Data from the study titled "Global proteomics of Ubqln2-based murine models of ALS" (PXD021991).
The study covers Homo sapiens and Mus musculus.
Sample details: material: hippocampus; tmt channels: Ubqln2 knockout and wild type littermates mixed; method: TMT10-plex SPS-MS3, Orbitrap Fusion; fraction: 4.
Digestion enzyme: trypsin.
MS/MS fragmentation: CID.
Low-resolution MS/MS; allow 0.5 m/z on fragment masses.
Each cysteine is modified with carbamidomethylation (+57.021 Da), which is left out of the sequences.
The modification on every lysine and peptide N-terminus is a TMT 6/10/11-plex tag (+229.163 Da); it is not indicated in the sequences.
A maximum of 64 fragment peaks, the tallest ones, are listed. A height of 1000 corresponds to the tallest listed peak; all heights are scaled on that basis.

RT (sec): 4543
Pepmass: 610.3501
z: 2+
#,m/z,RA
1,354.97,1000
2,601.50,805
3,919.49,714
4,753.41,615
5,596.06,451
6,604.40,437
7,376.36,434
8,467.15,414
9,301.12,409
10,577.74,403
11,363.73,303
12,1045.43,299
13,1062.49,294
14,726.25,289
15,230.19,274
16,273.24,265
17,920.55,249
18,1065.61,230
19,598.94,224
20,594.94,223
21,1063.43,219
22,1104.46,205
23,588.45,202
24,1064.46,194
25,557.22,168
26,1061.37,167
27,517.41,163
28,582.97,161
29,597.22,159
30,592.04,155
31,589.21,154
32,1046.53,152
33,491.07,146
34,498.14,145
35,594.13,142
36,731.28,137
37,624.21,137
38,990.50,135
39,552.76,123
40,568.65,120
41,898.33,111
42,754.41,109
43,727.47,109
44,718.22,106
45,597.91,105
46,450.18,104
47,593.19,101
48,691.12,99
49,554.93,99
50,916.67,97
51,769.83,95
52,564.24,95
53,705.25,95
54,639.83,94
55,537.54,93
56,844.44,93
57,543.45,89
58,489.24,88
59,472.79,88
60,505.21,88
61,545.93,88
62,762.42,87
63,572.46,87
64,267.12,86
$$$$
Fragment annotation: a1+ 273.24, b1+ 301.12, y5++ 354.97, y3+ 467.15, y4+ 596.06, y4+ iso1 597.22, precursor-H2O++ 601.50, b5+ 753.41, b5+ iso1 754.41, y7+ 919.49, y7+ iso1 920.55, b7+ 1045.43, b7+ iso1 1046.53
Peptide: APLLEYER
Est. probability: 0.95
Lower-ranked matches: -
Molecular formula: C53[13C]4H91N12[15N]O16
Monoisotopic mass: 1218.6811 Da
Precursor error: +3.7 ppm
Matched intensity: 41%
Bonds covered: 5 of 7
Neutral mass: 1218.686 Da
Residues whose order the peaks leave open: P2-L3, Y6-E7